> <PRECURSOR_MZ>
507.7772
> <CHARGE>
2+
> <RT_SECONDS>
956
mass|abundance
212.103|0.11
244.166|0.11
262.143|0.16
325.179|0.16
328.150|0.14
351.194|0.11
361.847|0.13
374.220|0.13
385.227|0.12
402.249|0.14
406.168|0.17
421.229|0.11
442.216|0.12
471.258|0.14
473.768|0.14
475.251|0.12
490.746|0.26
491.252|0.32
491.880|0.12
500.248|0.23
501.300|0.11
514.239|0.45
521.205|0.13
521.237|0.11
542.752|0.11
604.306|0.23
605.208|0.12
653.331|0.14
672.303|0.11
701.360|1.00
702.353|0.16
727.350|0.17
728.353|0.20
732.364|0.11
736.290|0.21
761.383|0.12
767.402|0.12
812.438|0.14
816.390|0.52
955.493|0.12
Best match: (+57.02)-RGGADVNIR
Probability: 0.20
Other contenders: RGGAD(+57.02)VNIR (prob. 0.05)
Interpreted peaks (top candidate):
| m/z | ion |
|---|---|
| 402.249 | y3 |
| 514.239 | b5 |
| 727.350 | b7 |

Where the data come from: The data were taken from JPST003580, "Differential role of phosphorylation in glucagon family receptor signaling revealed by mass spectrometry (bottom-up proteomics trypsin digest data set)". The sample analysed here came from Homo sapiens. Recorded for this sample: strain: FreeStyle 293-F; material: cells; treatment: vehicle (DMSO); time: 10 min. Protease for the digest: trypsin.